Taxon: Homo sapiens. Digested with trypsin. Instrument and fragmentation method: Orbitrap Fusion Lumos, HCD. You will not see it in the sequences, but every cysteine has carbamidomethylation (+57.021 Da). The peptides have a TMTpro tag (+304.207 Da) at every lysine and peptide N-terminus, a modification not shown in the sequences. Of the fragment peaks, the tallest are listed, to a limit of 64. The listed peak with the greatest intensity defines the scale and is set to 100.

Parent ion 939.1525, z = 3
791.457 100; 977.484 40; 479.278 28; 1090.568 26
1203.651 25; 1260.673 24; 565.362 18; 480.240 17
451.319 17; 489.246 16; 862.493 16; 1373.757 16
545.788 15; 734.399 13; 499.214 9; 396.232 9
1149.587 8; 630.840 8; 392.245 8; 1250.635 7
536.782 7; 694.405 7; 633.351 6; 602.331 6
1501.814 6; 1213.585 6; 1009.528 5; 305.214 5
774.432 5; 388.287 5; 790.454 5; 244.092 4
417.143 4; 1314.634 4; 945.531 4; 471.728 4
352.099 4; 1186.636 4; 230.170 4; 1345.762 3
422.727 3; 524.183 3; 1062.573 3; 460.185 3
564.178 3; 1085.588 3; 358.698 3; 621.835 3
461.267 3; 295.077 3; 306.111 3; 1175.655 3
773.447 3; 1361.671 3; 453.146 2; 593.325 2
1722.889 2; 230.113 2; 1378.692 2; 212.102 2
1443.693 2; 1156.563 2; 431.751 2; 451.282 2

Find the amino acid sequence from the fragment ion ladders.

Charge 3+ and m/z 939.1525 put the neutral mass of the precursor at 2814.436 Da.

The y series goes from the C-terminus, and its starting value is water plus a proton (19.018):
y1 451.319: +432.301 = K(+304.21)
y2 565.362: +114.043 = N
y3 694.405: +129.043 = E
y4 791.457: +97.052 = P
y5 862.493: +71.036 = A
y6 1009.528: +147.035 = M(+15.99)
y7 1156.563: +147.035 = M(+15.99)
y8 1213.585: +57.022 = G
y9 1314.634: +101.049 = T
What remains between the final y ion and the whole peptide (MH+)? 1500.81 = an open gap

Beginning at a proton (1.007), read the b ions from the N-terminus:
b1 392.245: +391.238 = S with the terminal +304.21
b2 479.278: +87.033 = S
b4 633.351: +154.073 = perhaps G + P (order unknown)
b5 734.399: +101.048 = T
b7 977.484: +243.085 = perhaps D + Q, or E + N, or G + W (order unknown)
b8 1090.568: +113.084 = L/I
b9 1203.651: +113.083 = L/I
b10 1260.673: +57.022 = G
b11 1373.757: +113.084 = L/I
b12 1501.814: +128.057 = Q

These singly charged ions give only part of the sequence: SS<gap 154.073>T<gap 243.085>LLGLQTGM(ox)M(ox)APENK. Each L may be isoleucine.

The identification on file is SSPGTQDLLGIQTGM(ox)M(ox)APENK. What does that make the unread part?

The gap of 154.073 is PG, calculated 154.074.
The gap of 243.085 is QD, calculated 243.086.
Whole peptide: calculated 2814.439 Da, measured 2814.436.

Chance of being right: 99%
Labelled peaks: internal TQ-H2O at 212.102; internal TQ at 230.113; internal QD at 244.092; internal M(ox)M(ox) at 295.077; tag ion at 305.214; internal TGM(ox) at 306.111; internal GM(ox)M(ox) at 352.099; b1+ at 392.245; y4++ at 396.232; y5++ at 431.751; a2+ at 451.282; y1+ at 451.319; internal TGM(ox)M(ox) at 453.146; b2-H2O+ at 461.267; b2+ at 479.278; internal PGTQD at 499.214; y2+ at 565.362; b4+ at 633.351; y3+ at 694.405; b5+ at 734.399; y4-H2O+ at 773.447; y4-NH3+ at 774.432; y4+ at 791.457; y5+ at 862.493; y6-CH4SO+ at 945.531; b7+ at 977.484; y6+ at 1009.528; a8+ at 1062.573; b8+ at 1090.568; y8-CH4SO+ at 1149.587; y7+ at 1156.563; a9+ at 1175.655; b9-NH3+ at 1186.636; b9+ at 1203.651; y8+ at 1213.585; y9-CH4SO+ at 1250.635; b10+ at 1260.673; y9+ at 1314.634; a11+ at 1345.762; b11+ at 1373.757; y10-CH4SO+ at 1378.692; b12+ at 1501.814